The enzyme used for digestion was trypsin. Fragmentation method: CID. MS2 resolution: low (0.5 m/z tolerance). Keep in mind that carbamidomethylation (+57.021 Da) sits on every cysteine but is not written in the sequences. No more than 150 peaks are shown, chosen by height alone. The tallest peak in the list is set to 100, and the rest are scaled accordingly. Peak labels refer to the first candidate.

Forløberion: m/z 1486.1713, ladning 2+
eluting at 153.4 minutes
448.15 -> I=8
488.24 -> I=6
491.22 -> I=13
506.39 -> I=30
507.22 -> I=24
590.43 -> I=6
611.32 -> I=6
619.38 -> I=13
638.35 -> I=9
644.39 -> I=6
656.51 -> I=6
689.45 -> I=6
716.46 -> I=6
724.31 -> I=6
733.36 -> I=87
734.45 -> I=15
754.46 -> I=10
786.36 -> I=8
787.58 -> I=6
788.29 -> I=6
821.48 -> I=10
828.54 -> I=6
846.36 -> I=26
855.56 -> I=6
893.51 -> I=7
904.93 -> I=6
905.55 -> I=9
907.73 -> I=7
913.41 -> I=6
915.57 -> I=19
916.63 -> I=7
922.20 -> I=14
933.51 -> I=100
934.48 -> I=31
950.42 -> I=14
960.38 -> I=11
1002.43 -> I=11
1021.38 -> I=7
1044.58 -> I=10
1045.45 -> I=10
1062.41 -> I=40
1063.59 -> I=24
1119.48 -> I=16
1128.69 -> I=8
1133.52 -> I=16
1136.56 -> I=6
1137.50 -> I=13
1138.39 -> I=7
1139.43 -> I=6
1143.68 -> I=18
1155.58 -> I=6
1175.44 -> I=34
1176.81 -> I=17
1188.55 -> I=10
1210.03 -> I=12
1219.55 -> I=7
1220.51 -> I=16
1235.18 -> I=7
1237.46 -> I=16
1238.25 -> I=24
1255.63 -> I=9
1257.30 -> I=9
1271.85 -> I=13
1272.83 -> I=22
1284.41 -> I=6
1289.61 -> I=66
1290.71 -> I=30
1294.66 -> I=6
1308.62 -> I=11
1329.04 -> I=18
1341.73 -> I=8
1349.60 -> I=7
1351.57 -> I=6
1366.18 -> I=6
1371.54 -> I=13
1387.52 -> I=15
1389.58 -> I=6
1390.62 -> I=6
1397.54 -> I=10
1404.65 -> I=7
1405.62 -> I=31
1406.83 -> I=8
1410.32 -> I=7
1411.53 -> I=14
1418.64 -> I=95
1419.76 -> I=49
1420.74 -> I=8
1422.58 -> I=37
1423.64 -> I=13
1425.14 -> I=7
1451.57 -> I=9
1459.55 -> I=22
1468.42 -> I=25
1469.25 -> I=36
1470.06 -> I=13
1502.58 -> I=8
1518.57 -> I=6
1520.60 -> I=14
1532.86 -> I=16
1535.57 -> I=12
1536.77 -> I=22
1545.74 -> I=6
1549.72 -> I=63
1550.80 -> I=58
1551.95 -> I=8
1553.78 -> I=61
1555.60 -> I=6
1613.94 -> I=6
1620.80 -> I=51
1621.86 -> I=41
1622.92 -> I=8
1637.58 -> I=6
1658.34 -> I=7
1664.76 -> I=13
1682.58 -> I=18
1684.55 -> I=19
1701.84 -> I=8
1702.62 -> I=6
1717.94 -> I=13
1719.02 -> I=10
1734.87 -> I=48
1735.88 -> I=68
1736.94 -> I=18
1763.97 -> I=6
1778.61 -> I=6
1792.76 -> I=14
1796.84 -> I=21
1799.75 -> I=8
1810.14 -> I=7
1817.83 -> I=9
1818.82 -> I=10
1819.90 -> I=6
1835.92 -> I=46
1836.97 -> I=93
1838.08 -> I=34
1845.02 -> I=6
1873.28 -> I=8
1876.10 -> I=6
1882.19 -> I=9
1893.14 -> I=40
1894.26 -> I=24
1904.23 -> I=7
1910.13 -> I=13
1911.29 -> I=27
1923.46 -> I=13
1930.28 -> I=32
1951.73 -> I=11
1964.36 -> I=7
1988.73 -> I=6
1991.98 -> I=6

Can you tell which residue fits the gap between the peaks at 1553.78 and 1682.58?
A gap of 128.80 fits glutamate (E), residue mass 129.04.

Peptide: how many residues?
It contains 25 residues.

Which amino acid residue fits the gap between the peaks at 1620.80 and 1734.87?
A difference of 114.07 is observed; it matches asparagine (N), residue mass 114.04.

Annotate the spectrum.
  488.24 y4-H2O
  506.39 y4
  619.38 y5
  689.45 b6-H2O
  716.46 y6-NH3
  733.36 y6
  734.45 y6 iso1
  821.48 b7
  828.54 y7-H2O
  846.36 y7
  915.57 y8-H2O
  916.63 y8-H2O iso1
  933.51 y8
  934.48 y8 iso1
  950.42 b8
  1044.58 y9-H2O
  1045.45 y9-NH3
  1062.41 y9
  1063.59 y9 iso1
  1119.48 b9-NH3
  1136.56 b9
  1175.44 y10
  1219.55 b10-H2O
  1220.51 b10-NH3
  1237.46 b10
  1289.61 y11
  1290.71 y11 iso1
  1351.57 b11
  1404.65 b12-H2O
  1405.62 b12-NH3
  1418.64 y12
  1419.76 y12 iso1
  1422.58 b12
  1423.64 b12 iso1
  1535.57 b13-H2O
  1549.72 y13
  1550.80 y13 iso1
  1553.78 b13
  1620.80 y14
  1621.86 y14 iso1
  1664.76 b14-H2O
  1682.58 b14
  1734.87 y15
  1778.61 b15-H2O
  1796.84 b15
  1817.83 y16-H2O
  1818.82 y16-H2O iso1
  1835.92 y16

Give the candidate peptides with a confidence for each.
#1 VSELYDNEWTNAMENLESLNITEEK | good, 90%

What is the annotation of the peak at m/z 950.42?
At m/z 950.42: b8, corresponding to the first 8 residues (VSELYDNE), charge 1+.